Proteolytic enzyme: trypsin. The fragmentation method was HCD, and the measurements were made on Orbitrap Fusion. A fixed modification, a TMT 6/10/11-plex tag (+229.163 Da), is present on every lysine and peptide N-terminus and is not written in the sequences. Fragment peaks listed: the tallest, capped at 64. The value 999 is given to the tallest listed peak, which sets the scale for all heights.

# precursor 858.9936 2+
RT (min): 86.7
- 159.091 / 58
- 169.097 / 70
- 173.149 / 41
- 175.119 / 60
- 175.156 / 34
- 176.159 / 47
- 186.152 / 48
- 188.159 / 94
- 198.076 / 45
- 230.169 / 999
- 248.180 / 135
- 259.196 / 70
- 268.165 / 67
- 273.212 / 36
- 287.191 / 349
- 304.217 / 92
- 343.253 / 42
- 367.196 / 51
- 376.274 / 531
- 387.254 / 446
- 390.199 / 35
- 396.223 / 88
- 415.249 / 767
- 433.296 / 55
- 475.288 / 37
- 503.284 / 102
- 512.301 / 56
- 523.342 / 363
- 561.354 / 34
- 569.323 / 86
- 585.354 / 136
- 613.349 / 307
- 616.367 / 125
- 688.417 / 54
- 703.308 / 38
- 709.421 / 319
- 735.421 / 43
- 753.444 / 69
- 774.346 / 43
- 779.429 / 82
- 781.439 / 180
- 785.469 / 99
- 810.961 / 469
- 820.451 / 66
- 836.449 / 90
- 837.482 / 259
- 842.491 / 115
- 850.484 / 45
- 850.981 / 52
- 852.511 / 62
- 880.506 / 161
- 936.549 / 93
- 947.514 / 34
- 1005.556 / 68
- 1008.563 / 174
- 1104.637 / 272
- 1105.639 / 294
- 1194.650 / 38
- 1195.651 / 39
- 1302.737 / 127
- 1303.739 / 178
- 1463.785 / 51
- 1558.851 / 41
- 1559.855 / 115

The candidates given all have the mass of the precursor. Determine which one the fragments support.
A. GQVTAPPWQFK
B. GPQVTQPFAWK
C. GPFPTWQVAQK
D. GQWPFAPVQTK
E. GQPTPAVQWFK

E, that is, GQPTPAVQWFK. The counts of b and y ions that match are 8 for A, 5 for B, 2 for C, 4 for D and 15 for E.

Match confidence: confident
Peak labels: 230.17 [intact tag], 415.25 [b2+], 376.27 [y1+], 387.25 [a2+], 523.34 [y2+], 287.19 [b1+], 709.42 [y3+], 613.35 [b4+], 1105.64 [y7+ 13C], 1104.64 [y7+], 837.48 [y4+], 781.44 [b6+], 1303.74 [y9+ 13C], 1008.56 [b8+], 880.51 [b7+], 585.35 [a4+], 1302.74 [y9+], 936.55 [y5+], 396.22 [int(PAVQ)], 259.20 [a1+], 169.10 [int(PA)], 753.44 [a6+], 268.17 [int(PAV)], 820.45 [y4-NH3+], 852.51 [a7+], 159.09 [imm(W)], 512.30 [b3+], 850.98 [prec-NH3++ 13C], 367.20 [int(PTPA)], 850.48 [prec-NH3++], 1195.65 [b9+ 13C], 1194.65 [b9+]